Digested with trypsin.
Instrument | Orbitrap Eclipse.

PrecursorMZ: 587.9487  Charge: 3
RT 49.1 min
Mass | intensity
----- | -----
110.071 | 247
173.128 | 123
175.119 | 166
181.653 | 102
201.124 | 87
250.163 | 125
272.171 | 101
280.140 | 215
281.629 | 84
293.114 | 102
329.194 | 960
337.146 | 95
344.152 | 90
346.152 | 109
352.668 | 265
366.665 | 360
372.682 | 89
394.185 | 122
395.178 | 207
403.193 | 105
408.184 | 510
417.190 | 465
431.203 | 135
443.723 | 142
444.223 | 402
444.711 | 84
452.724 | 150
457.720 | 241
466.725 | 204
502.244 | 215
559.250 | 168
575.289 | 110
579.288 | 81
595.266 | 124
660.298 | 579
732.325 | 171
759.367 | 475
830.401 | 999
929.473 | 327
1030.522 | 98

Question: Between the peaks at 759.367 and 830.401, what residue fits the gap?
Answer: The residue mass of alanine (A) is 71.037, which matches the gap of 71.034.

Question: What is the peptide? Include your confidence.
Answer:
1. AAHWEHTVAVTDDGPR | 99%

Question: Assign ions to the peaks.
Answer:
| m/z | ion |
|---|---|
| 110.07 | H immonium |
| 173.13 | int. TV-CO |
| 175.12 | y1 |
| 201.12 | int. TV |
| 272.17 | y2 |
| 280.14 | b3 |
| 329.19 | y3 |
| 366.67 | b6 2+ |
| 408.18 | b7-H2O 2+ |
| 417.19 | b7 2+ |
| 444.22 | y4 |
| 457.72 | b8-H2O 2+ |
| 466.73 | b8 2+ |
| 502.24 | b9 2+ |
| 559.25 | y5 |
| 575.29 | y11-H2O 2+ |
| 595.27 | b5 |
| 660.30 | y6 |
| 732.33 | b6 |
| 759.37 | y7 |
| 830.40 | y8 |
| 929.47 | y9 |
| 1030.52 | y10 |

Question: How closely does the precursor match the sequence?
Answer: We calculate m/z 587.9483, so the error is +0.7 ppm.